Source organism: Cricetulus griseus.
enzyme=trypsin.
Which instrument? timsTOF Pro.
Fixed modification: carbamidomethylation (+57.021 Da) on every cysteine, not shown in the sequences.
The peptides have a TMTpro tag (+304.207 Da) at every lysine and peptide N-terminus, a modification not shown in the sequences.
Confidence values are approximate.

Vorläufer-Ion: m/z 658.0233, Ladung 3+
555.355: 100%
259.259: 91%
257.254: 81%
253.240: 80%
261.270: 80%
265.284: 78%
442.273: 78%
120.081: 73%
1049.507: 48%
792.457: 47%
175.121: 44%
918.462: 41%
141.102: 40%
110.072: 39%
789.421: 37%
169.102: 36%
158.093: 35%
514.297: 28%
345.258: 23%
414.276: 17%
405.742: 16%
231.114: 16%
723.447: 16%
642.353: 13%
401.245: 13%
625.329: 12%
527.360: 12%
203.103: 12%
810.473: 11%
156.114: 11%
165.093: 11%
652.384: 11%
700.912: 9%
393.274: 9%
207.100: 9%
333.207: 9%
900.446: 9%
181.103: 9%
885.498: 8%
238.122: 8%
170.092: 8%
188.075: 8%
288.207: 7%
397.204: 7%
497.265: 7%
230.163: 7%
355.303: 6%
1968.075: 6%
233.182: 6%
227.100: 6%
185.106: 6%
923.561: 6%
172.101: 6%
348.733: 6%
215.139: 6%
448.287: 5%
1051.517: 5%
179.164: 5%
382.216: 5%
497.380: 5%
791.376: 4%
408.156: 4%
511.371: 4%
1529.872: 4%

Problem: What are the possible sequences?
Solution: HLPASIMEFQPELR
Confidence: confident

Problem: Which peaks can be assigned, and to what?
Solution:
175.12 y1
288.21 y2
514.30 y4
642.35 y5
789.42 y6
918.46 y7
1049.51 y8
442.27 b1
555.36 b2
723.45 b4
810.47 b5
405.74 b5 2+
923.56 b6
158.09 y1-NH3
497.27 y4-NH3
625.33 y5-NH3
900.45 y7-H2O
792.46 b5-H2O
414.28 a1
527.36 a2
227.10 PE internal
408.16 MEF internal
110.07 imm H
120.08 imm F